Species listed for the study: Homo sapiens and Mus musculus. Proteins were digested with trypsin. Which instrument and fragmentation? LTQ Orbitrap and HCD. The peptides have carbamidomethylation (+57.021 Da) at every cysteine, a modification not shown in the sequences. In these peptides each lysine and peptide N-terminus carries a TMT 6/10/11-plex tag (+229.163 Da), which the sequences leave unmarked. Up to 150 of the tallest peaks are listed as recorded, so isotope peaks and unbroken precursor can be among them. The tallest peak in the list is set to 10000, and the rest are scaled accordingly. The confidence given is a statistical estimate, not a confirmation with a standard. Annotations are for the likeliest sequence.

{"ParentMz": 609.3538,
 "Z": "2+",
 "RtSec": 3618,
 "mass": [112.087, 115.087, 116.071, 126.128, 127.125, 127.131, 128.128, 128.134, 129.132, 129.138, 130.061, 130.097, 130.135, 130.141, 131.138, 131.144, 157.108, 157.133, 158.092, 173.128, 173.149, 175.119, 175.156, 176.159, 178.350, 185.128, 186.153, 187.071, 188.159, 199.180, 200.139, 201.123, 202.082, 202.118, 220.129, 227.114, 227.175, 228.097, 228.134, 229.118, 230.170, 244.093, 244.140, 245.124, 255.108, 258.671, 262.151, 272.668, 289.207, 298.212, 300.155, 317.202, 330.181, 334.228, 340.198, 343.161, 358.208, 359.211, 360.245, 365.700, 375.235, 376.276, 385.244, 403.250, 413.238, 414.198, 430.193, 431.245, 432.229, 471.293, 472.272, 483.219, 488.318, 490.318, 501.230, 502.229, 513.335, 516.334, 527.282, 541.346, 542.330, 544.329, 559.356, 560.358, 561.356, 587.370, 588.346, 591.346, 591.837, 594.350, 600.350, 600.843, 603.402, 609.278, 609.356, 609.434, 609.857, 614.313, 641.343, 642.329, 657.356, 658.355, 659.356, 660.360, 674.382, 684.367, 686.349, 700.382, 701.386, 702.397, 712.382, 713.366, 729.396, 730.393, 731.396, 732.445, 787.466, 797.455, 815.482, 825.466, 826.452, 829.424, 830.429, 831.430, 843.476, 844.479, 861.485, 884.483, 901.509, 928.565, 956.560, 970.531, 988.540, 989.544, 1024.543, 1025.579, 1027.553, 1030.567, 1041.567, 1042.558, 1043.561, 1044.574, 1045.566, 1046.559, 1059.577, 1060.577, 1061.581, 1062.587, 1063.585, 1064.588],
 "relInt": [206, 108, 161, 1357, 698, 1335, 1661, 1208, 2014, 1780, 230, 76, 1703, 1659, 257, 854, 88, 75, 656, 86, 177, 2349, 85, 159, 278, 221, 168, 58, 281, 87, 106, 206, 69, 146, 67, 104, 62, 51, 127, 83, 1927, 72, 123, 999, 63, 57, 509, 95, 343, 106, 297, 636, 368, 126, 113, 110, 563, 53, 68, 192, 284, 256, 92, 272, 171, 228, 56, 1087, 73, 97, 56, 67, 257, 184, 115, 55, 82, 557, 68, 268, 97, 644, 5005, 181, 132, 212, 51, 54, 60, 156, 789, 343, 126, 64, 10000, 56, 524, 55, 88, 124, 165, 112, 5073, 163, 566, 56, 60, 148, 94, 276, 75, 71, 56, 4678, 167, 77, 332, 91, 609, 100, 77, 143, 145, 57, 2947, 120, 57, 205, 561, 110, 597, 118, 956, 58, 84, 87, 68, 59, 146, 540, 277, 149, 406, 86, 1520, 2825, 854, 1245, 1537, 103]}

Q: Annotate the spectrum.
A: 609.356 parent^2+, 659.356 b(4), 559.356 y(5), 730.393 b(5), 843.476 b(6), 175.119 y(1), 129.132 tag reporter, 230.170 tag ion, 129.138 tag reporter, 130.135 tag reporter, 128.128 tag reporter, 130.141 tag reporter, 126.128 tag reporter, 127.131 tag reporter, 128.134 tag reporter, 431.245 b(2), 245.124 y(2)-NH3, 131.144 tag reporter, 600.350 parent-H2O^2+, 127.125 tag reporter, 158.092 y(1)-NH3, 544.329 b(3), 317.202 b(1), 815.482 a(6), 956.560 b(7), 674.382 y(6), 358.208 y(3)-NH3, 901.509 y(8), 516.334 a(3), 609.857 parent^2+ 13C, 262.151 y(2), 289.207 a(1), 600.843 parent-NH3^2+, 787.466 y(7), 300.155 int(IDA), 375.235 y(3), 702.397 a(5), 403.250 a(2), 541.346 y(5)-H2O, 131.138 tag reporter, 488.318 y(4), 414.198 int(NIDA), 185.128 int(AL), 201.123 int(LS), 112.087 imm(R-NH3), 884.483 y(8)-NH3, 560.358 y(5) 13C, 413.238 b(2)-H2O, 731.396 b(5) 13C, 657.356 y(6)-NH3, 660.360 b(4) 13C, 228.134 int(NI), 642.329 b(4)-NH3, 244.140 y(2)-H2O, 844.479 b(6) 13C, 658.355 y(6)-NH3 13C, 343.161 int(NID), 928.565 a(7), 298.212 int(ALL), 200.139 int(NI-CO), 825.466 b(6)-H2O, 471.293 y(4)-NH3, 542.330 y(5)-NH3, 385.244 int(ALLS), 157.108 y(1)-H2O, 641.343 b(4)-H2O, 1025.579 b(8)-H2O, 199.180 int(LL-CO), 173.128 int(LS-CO), 229.118 int(ID), 826.452 b(6)-NH3, 157.133 int(AL-CO), 712.382 b(5)-H2O, 713.366 b(5)-NH3, 227.175 int(LL), 187.071 int(DA), 359.211 y(3)-NH3 13C

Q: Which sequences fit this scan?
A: SNIDALLSR
Certainty: 99%
Alternatives: nothing close

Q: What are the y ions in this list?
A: y1, y2, y3, y4, y5, y6, y7 and y8.

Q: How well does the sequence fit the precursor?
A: The calculated m/z comes out at 609.3562, for an error of -3.9 ppm.